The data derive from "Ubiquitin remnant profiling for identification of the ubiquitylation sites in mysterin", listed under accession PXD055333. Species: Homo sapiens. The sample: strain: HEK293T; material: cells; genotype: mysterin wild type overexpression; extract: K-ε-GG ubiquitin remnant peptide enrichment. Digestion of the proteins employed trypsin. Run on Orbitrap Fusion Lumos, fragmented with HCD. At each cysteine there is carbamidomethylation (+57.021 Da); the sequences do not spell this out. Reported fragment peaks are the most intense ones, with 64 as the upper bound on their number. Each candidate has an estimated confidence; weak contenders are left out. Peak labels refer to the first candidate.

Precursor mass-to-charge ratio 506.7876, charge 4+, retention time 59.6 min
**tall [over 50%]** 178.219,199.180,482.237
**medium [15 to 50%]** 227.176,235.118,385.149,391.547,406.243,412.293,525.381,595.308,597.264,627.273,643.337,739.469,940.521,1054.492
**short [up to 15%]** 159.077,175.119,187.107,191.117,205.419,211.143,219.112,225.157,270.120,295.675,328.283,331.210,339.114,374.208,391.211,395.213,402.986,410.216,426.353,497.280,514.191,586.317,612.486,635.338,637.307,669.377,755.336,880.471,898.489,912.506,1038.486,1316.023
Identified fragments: 482.237 is y4 | 643.337 is y10²⁺ | 739.469 is b7 | 597.264 is y5 | 412.293 is b4 | 525.381 is b5 | 175.119 is y1 | 225.157 is b2-NH3
Peptide matches:
- KLVAIVDPHIK(gg)VDSGYR - 0.90
Modified residues: a diglycine remnant of ubiquitin on K11
Precursor error: -0.1 ppm
Share of listed intensity explained: 24%
Cleavages seen: 6 of 16
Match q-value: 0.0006
From protein: Neutral alpha-glucosidase AB (GANAB, Q14697)
Position in protein: 462-478
Protein's organism: Homo sapiens
Measured neutral mass: 2023.121 Da
Order not fixed by the main ion series: K1-A4, V6-D7, P8-V12, S14-Y16